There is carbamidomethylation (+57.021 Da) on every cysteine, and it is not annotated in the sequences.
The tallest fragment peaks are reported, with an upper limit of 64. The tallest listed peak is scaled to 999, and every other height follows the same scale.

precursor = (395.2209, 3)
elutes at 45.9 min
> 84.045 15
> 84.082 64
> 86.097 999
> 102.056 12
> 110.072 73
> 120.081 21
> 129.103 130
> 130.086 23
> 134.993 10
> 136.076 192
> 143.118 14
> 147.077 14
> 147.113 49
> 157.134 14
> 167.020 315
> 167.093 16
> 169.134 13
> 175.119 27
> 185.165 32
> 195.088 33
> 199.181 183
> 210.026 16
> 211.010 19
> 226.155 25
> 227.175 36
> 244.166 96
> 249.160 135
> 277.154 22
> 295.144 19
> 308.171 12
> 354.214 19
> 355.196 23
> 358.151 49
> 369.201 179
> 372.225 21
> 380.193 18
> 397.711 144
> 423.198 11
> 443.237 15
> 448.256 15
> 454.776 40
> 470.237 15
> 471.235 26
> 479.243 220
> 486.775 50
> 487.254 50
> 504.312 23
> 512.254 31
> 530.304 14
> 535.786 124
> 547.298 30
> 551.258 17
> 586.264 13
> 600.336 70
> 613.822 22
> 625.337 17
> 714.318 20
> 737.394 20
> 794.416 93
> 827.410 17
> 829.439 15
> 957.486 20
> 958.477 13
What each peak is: 147.11: y1 +K, 244.17: y2 +P, 372.23: y3 +Q, 487.25: y4 +D, 600.34: y5 +L, 737.39: y6 +H, 369.20: y6^2, 794.42: y7 +G, 397.71: y7^2, 957.49: y8 +Y, 479.24: y8^2, 535.79: y9^2 +L, 227.18: b2 +IL, 129.10: y1-H2O, 130.09: y1-NH3, 226.16: y2-H2O, 354.21: y3-H2O, 355.20: y3-NH3, 470.24: y8-H2O^2, 199.18: a2, 167.09: int(GH-CO), 195.09: int(GH), 249.16: int(LY-CO), 277.15: int(LY), 308.17: int(GHL), 358.15: int(YGH), 423.20: int(GHLD), 471.24: int(LYGH), 84.05: Imm-Q-NH3, 84.08: Imm-K-NH3, 86.10: Imm-L/I, 110.07: Imm-H, 136.08: Imm-Y
Ranked matches: {"ILYGHLDQPK": 0.99}
Molecular formula: C55H86N14O15 | Calculated mass: 1182.6397 Da | Intensity explained: 78% | Bonds covered: 9 of 9

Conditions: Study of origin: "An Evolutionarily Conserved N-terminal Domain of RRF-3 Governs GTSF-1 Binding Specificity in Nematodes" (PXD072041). Species in the dataset: Caenorhabditis briggsae and Pristionchus pacificus. Sample conditions: material: whole animals (gravid adults); genotype: wild type; treatment: IgG control (rabbit IgG); time: adult; extract: immunoprecipitation. Protease: trypsin. Recorded with HCD fragmentation (instrument: Q Exactive Plus).